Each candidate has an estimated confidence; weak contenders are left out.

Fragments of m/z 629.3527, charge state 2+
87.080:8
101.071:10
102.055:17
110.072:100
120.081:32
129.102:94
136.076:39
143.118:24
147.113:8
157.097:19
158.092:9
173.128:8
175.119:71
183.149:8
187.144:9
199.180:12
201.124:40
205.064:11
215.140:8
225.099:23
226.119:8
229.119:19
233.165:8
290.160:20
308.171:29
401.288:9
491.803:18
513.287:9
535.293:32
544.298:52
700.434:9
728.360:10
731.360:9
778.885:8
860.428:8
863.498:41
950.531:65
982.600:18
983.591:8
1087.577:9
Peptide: AVHSYALDLLR
Estimated confidence: near certain
Lower-ranked matches: none
PTMs: none | Molecular formula: C57H92N16O16 | Calculated monoisotopic mass: 1256.6877 Da | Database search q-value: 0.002 | Protein: Serine--tRNA ligase (serS, Q0RNT4) | Residues: 185-195 | Taxon: Frankia alni | Observed mass: 1256.691 Da | Order not fixed by the main ion series: A1-V2, A6-D8
Interpreted peaks:
87.080:8 = ?
101.071:10 = ?
102.055:17 = ?
110.072:100 = imm(H)
120.081:32 = ?
129.102:94 = ?
136.076:39 = imm(Y)
143.118:24 = a2
147.113:8 = ?
157.097:19 = ?
158.092:9 = y1-17
173.128:8 = ?
175.119:71 = y1
183.149:8 = ?
187.144:9 = ?
199.180:12 = ?
201.124:40 = int. LD-28
205.064:11 = ?
215.140:8 = ?
225.099:23 = int. HS
226.119:8 = ?
229.119:19 = int. LD
233.165:8 = ?
290.160:20 = b3-18
308.171:29 = b3
401.288:9 = y3
491.803:18 = ?
513.287:9 = ?
535.293:32 = y9-18(2+)
544.298:52 = y9(2+)
700.434:9 = y6
728.360:10 = ?
731.360:9 = ?
778.885:8 = ?
860.428:8 = ?
863.498:41 = y7
950.531:65 = y8
982.600:18 = ?
983.591:8 = ?
1087.577:9 = ?

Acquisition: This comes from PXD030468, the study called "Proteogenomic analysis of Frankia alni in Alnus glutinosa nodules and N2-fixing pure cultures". The origin of the sample is Frankia alni. Proteins were proteolysed with trypsin. Instrument for these spectra: Q Exactive HF.